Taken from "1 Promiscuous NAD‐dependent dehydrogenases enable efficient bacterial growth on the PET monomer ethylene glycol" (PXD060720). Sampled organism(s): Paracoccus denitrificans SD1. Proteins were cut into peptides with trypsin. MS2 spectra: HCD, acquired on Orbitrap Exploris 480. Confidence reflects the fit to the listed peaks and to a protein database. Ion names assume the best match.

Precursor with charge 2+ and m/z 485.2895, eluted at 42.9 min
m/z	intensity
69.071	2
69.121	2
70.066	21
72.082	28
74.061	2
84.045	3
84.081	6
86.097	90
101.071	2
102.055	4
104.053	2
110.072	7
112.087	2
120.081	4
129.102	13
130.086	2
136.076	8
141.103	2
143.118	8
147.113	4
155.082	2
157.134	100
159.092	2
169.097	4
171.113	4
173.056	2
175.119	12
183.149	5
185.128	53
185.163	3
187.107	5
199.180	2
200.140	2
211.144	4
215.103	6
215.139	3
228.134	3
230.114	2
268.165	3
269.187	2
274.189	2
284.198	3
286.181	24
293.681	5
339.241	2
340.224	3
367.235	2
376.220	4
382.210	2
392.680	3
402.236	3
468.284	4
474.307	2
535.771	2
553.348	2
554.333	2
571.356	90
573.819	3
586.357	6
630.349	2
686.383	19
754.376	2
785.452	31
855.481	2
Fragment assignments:
ion	m/z
y1+	175.119
y2+	274.189
y4+	474.307
y5+	571.356
y5++	286.181
y6+	686.383
y7+	785.452
b2+	185.128
b3+	284.198
y5-H2O+	553.348
y5-NH3+	554.333
a2+	157.134
int VD-CO	187.107
int VD	215.103
imm P	70.066
imm V	72.082
imm L/I	86.097
imm R-NH3	112.087
Interpretation: AIVDPSIVR
Confidence in the match: 99%
Alternatives: none found
Modifications: none; Calculated mass: 968.5655 Da; Explained intensity: 75%; Backbone bonds with an ion: 6 of 8; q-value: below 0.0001; Organism: Paracoccus denitrificans